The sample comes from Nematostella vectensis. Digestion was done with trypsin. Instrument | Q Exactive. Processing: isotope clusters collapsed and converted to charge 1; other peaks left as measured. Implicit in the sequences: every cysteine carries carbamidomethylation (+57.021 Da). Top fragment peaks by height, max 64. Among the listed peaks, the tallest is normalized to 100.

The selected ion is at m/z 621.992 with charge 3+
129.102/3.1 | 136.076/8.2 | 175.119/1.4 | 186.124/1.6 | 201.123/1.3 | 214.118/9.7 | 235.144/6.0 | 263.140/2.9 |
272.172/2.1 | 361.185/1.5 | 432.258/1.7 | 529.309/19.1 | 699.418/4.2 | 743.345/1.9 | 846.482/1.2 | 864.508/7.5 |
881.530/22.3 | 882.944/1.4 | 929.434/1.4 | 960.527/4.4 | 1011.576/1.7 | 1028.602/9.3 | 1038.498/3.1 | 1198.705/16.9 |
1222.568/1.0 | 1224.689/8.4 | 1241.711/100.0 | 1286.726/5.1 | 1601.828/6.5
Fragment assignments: 136.076 imm. Y | 175.119 y1 | 235.144 a2 | 263.140 b2 | 432.258 y4 | 529.309 y5 | 699.418 y7 | 846.482 y8 | 882.944 y16 2+ | 960.527 y9 | 1222.568 b11 | 1286.726 y12 | 1601.828 y15
Ranked matches:
  VYAEDPTKNFGLPSIGR [99%]
Modified residues: none | Molecular formula: C84H130N22O26 | Calculated monoisotopic mass: 1862.9527 Da | Intensity explained: 25% | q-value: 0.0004 | Taxon: Nematostella vectensis | Measured neutral mass: 1862.954 Da